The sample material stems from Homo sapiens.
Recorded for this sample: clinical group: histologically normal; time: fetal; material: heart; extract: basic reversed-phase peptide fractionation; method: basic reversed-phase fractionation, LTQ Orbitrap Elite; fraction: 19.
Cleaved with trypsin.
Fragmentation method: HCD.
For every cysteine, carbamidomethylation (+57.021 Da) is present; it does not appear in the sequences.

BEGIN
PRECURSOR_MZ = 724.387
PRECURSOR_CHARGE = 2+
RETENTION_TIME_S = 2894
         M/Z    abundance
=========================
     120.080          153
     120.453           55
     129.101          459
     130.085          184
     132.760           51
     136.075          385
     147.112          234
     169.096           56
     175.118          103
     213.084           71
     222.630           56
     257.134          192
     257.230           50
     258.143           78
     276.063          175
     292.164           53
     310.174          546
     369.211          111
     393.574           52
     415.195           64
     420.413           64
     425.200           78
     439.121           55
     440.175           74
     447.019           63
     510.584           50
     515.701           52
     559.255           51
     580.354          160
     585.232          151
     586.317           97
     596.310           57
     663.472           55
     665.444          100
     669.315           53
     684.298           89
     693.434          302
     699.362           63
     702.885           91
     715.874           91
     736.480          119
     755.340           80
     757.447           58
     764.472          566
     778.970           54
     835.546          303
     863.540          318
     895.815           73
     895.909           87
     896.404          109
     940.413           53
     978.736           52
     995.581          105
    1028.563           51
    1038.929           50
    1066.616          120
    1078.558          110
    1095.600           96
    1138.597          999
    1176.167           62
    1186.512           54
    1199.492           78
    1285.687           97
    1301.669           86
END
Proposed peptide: (carb)-GRLPLLAVCDYK (very strong)
Intensity explained: 66%; Protein match: Plectin (PLEC, Q15149); Taxon: Homo sapiens; Observed mass: 1446.759 Da
Peak assignments:
m/z 129.101: y1-18
m/z 130.085: y1-17
m/z 136.075: imm(Y)
m/z 147.112: y1
m/z 257.134: b2
m/z 276.063: CD internal
m/z 292.164: y2-18
m/z 310.174: y2
m/z 425.200: y3
m/z 580.354: b5
m/z 585.232: y4
m/z 665.444: a6
m/z 684.298: y5
m/z 693.434: b6
m/z 715.874: p-17^2+
m/z 736.480: a7
m/z 755.340: y6
m/z 764.472: b7
m/z 835.546: a8
m/z 863.540: b8
m/z 1078.558: y9
m/z 1138.597: b10
m/z 1301.669: b11